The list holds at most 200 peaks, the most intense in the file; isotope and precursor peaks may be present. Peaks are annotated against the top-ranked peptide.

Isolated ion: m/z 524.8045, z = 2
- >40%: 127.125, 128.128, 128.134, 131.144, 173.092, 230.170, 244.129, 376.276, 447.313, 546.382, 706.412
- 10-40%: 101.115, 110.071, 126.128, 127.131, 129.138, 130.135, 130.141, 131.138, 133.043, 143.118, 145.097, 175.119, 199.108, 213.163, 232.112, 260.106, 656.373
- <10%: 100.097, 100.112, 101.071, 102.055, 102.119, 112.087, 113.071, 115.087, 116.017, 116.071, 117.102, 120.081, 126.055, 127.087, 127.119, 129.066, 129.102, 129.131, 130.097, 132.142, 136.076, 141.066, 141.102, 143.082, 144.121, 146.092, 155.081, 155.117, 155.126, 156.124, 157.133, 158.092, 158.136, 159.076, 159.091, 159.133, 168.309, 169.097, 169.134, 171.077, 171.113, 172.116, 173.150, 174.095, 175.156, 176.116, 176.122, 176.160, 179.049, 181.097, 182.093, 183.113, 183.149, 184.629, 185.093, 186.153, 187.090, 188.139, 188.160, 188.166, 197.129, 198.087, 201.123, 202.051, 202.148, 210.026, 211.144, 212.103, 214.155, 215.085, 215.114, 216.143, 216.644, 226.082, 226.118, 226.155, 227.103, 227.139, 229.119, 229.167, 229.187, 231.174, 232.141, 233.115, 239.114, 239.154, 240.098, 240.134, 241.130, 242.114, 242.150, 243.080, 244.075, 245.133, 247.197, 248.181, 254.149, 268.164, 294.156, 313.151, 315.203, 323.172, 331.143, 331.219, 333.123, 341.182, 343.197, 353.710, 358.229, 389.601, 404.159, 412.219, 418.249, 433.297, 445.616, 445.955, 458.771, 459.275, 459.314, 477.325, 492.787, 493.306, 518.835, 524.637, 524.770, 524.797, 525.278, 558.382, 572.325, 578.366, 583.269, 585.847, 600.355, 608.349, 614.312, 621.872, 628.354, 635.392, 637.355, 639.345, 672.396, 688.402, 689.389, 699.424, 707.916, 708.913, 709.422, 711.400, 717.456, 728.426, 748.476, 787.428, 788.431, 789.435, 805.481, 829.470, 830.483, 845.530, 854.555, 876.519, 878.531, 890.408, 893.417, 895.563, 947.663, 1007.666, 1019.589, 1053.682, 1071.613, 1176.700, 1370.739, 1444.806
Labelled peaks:
- y1, 376.276
- y2, 447.313
- y3, 546.382
- y4, 706.412
- y4(2+), 353.710
- y5, 805.481
- y6, 876.519
- b2, 173.092
- b3, 244.129
- b4, 343.197
- y4-H2O, 688.402
- y4-NH3, 689.389
- b2-H2O, 155.081
- b3-H2O, 226.118
- a2, 145.097
- a4, 315.203
- AA-CO internal, 115.087
- AA internal, 143.082
- AV-CO internal, 143.118
- AV internal, 171.113
- VC[Carbamidomethyl]-CO internal, 232.112
- AAV internal, 242.150
- VC[Carbamidomethyl] internal, 260.106
- AVC[Carbamidomethyl] internal, 331.143
- immonium C(cam), 133.043
- whole tag, 230.170
- reporter ion, 126.128
- reporter ion, 127.119
- reporter ion, 127.125
- reporter ion, 127.131
- reporter ion, 128.128
- reporter ion, 128.134
- reporter ion, 129.131
- reporter ion, 129.138
- reporter ion, 130.135
- reporter ion, 130.141
- reporter ion, 131.138
- reporter ion, 131.144
- reporter ion+i, 132.142
- AV-CO internal+i, 144.121
- AV internal+i, 172.116
- b2+i, 174.095
- whole tag+i, 231.174
- VC[Carbamidomethyl]-CO internal+i, 233.115
- b3+i, 245.133
Peptide call: TAAVC[Carbamidomethyl]VAK[TMT6plex]
Match confidence: 0.99
Modifications: carbamidomethylation on C5 and a TMT 6/10/11-plex tag on K8
Elemental formula: C42[13C]4H82N11[15N]O13S
Monoisotopic mass: 1047.5950 Da
Intensity explained: 75%
Precursor neutral mass: 1047.594 Da

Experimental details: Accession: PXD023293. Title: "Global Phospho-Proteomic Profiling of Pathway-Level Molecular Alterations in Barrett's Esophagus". The sample was prepared from Homo sapiens. Experimental condition: material: esophageal biopsy; multiplexed: Barrett's esophagus, paired adjacent normal and non-Barrett's control biopsies. Digest: trypsin. MS instrument: Q Exactive HF-X. Peaks come from MaxQuant's processed lists, in which most multiply charged fragments are given as 1+.